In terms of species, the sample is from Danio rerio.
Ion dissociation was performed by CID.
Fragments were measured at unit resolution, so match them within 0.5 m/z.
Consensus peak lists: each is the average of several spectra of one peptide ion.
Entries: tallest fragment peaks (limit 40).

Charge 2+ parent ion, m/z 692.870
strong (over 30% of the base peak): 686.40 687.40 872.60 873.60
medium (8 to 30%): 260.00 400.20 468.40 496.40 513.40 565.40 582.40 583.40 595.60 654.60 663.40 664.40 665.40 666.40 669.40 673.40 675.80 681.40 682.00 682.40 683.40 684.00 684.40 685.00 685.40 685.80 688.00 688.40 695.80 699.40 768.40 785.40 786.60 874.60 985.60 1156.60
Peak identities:
| m/z | ion |
|---|---|
| 260.00 | y2 |
| 400.20 | b4 |
| 496.40 | b5-17 |
| 513.40 | b5 |
| 582.40 | b6-18 |
| 669.40 | y6-17 |
| 681.40 | b7-18 |
| 682.40 | b7-17 |
| 683.40 | b7-17 M+1 |
| 684.00 | p-18^2 |
| 686.40 | y6 |
| 687.40 | y6 M+1 |
| 699.40 | b7 |
| 768.40 | y7-17 or a8 |
| 785.40 | y7 |
| 786.60 | y7 M+1 |
| 872.60 | y8 |
| 873.60 | y8 M+1 |
| 985.60 | y9 |
| 1156.60 | y11 |
ID: VEGNISVPDVDLK (99%)
Formula: C60H101N15O22
Explained intensity: 66%
Bonds covered: 6 of 12